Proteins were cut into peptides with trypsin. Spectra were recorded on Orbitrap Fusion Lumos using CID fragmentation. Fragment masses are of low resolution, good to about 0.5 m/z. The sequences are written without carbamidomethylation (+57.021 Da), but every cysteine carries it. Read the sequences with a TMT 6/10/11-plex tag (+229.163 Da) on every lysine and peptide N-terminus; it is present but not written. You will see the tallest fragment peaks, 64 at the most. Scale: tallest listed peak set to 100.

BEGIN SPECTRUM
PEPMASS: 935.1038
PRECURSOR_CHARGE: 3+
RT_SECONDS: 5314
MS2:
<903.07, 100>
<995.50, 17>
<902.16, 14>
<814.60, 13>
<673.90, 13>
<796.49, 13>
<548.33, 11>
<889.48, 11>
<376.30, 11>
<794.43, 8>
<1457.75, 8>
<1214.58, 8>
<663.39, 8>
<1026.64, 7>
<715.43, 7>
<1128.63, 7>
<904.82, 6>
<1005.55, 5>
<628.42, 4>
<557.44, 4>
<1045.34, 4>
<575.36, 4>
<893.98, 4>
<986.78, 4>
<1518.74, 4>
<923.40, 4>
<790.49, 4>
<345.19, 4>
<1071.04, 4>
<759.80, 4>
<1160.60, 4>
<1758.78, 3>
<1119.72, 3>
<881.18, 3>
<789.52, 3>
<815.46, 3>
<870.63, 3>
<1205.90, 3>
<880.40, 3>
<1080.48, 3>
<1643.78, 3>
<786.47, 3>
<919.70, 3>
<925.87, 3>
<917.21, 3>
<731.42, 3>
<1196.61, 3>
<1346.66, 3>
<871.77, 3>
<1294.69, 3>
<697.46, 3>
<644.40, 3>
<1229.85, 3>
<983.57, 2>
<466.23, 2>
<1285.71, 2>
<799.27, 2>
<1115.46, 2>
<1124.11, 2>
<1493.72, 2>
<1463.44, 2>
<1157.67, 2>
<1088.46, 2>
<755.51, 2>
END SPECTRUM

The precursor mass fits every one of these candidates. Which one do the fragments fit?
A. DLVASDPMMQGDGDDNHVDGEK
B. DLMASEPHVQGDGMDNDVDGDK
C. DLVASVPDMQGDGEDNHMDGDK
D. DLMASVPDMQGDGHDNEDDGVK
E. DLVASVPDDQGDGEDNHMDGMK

DLVASVPDMQGDGEDNHMDGDK (C). Looking at matched b and y ions, we get 10 for A, 11 for B, 32 for C, 6 for D and 14 for E.

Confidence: 0.99
Fragment matches: y_1 376.30, y_3 548.33, y_4 663.39, y_5 794.43, y_6 2+ 466.23, y_8 1160.60, y_10 1346.66, y_10 2+ 673.90, y_11 2+ 731.42, y_12 1518.74, y_12 2+ 759.80, y_14 2+ 889.48, y_16 2+ 995.50, y_18 2+ 1088.46, y_19 2+ 1124.11, b_1 345.19, b_3 557.44, b_4 628.42, b_5 715.43, b_6 814.60, b_8 1026.64, b_9 1157.67, b_10 1285.71, b_12 1457.75, b_14 1643.78, b_15 1758.78, b_17 2+ 1005.55, b_18 2+ 1071.04, b_19 2+ 1128.63, b_21 2+ 1214.58, b_5-H2O 697.46, b_6-H2O 796.49, b_6 M+1 815.46